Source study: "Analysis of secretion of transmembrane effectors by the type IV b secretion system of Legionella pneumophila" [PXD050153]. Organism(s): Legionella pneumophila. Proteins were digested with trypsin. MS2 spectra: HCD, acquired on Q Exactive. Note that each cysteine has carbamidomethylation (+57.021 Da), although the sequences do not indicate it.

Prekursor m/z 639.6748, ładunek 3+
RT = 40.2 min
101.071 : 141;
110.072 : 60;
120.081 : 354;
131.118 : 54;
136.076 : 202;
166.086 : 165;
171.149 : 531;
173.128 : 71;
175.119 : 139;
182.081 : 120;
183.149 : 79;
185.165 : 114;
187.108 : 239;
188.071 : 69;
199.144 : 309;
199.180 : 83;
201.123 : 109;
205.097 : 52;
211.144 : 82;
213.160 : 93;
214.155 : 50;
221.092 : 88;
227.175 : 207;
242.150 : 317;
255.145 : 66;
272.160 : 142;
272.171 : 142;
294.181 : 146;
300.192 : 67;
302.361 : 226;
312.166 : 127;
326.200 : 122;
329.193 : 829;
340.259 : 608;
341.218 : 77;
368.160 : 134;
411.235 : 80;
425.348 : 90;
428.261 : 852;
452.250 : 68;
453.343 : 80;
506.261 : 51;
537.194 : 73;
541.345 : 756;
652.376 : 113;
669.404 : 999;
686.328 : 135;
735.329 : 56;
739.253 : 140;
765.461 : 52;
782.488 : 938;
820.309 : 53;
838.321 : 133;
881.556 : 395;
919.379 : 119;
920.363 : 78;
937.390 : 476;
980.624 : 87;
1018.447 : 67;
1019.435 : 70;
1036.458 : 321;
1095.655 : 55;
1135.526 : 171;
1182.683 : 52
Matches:
* VVSGYNDSDVVLQIVGPR - 0.99
PTMs: none
Elemental formula: C84H137N23O28
Monoisotopic mass: 1916.0003 Da
Mass error: +1.2 ppm
Explained intensity: 71%
Bond coverage: 13 of 17
Interpreted peaks: imm(Q) at 101.071, imm(Y) at 136.076, a2 at 171.149, y1 at 175.119, internal-VL-CO at 185.165, internal-VS at 187.108, b2 at 199.144, internal-VL at 213.160, internal-LQ-CO at 214.155, internal-GY at 221.092, internal-LQ at 242.150, y2-NH3 at 255.145, y2 at 272.171, y3-NH3 at 312.166, y3 at 329.193, internal-VLQ at 341.218, y4-NH3 at 411.235, y4 at 428.261, b5 at 506.261, y5 at 541.345, y6-NH3 at 652.376, y6 at 669.404, b7 at 735.329, y7-NH3 at 765.461, y7 at 782.488, y8 at 881.556, b9-H2O at 919.379, b9-NH3 at 920.363, b9 at 937.390, y9 at 980.624, b10-H2O at 1018.447, b10-NH3 at 1019.435, b10 at 1036.458, y10 at 1095.655, b11 at 1135.526, y11 at 1182.683